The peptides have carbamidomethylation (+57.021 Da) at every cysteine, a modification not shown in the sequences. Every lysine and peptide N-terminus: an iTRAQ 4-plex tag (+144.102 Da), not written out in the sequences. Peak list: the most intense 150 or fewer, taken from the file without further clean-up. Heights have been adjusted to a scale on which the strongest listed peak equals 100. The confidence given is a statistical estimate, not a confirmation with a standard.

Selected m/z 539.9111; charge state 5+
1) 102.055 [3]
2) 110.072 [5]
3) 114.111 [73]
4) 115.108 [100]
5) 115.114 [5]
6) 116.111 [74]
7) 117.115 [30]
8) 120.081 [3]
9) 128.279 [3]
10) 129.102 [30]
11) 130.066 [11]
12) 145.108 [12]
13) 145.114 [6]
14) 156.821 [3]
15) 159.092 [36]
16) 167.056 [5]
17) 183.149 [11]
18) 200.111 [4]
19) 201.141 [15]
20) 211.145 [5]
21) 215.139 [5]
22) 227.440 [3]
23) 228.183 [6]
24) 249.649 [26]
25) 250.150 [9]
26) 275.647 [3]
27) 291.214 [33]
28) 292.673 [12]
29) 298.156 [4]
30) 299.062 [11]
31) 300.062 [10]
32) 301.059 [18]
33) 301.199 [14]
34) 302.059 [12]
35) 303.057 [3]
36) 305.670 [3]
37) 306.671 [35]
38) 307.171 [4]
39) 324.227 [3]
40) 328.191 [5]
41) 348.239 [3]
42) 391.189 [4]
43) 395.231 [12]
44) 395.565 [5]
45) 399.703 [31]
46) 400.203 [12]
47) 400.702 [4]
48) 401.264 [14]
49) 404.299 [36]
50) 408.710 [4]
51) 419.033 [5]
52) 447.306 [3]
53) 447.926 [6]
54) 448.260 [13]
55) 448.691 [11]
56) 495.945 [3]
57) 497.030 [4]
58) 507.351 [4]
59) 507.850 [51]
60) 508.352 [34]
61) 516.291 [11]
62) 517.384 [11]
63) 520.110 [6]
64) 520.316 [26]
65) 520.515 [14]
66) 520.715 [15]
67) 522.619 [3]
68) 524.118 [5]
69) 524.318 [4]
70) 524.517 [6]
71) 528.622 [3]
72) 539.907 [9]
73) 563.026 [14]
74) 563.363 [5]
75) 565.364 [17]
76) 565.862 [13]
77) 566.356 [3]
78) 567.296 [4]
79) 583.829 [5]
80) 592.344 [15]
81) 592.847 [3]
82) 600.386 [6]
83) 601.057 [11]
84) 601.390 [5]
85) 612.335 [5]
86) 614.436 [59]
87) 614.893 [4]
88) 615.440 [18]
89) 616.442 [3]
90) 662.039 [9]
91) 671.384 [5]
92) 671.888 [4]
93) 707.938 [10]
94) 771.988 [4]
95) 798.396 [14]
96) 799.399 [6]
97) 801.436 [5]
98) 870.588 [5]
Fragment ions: y1 +K at 291.214; y2 +L at 404.299; y3 +L at 517.384; y4 +P at 614.436; y7^2+ +GAK at 507.850; y8^2+ +D at 565.364; y9^2+ +V at 614.893; y10^2+ +W at 707.938; y11^3+ +K at 563.026; b2^2+ +RQ at 215.139; b6^2+ at 448.691; b3-H3PO4^2+ at 249.649; b4-H3PO4 at 612.335; b4-H3PO4^2+ at 306.671; b6-H3PO4 at 798.396; b6-H3PO4^2+ at 399.703; b8-H3PO4^2+ at 592.344; precursor-H3PO4^5+ at 520.316; precursor^5+ at 539.907; int(PL-CO) at 183.149; int(PL) at 211.145; int(PLL) at 324.227; int(GAK) at 401.264; int(DGAK) at 516.291; imm W at 159.092; cleaved tag at 145.108; tag reporter at 114.111; tag reporter at 115.108; tag reporter at 115.114; tag reporter at 116.111; tag reporter at 117.115; b3-H3PO4^2+ isotope at 250.150; b4-H3PO4^2+ isotope at 307.171; b6-H3PO4^2+ isotope at 400.203; b6-H3PO4^2+ 2nd isotope at 400.702; y7^2+ isotope at 508.352; precursor-H3PO4^5+ isotope at 520.515; precursor-H3PO4^5+ 2nd isotope at 520.715; y11^3+ isotope at 563.363; y8^2+ isotope at 565.862; b8-H3PO4^2+ isotope at 592.847; y4 isotope at 615.440; y4 2nd isotope at 616.442; b6-H3PO4 isotope at 799.399
Top candidate: RQS[Phospho]NADIKWVDGAKPLLK
Estimated confidence: very high
Modifications: phosphorylation on S3; Error: +4.5 ppm; Cleavages seen: 11 of 17; Protein match: Dedicator of cytokinesis protein 11 (Dock11, A2AF47); Protein's organism: Mus musculus

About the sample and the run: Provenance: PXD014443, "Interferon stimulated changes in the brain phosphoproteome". Source organism: Mus musculus. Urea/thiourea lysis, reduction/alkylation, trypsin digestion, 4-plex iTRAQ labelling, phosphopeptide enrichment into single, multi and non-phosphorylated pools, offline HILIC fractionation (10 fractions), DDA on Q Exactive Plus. Sample conditions: material: primary astrocytes; extract: singly phosphorylated peptides; fraction: 2. The protein sample was treated with trypsin for digestion.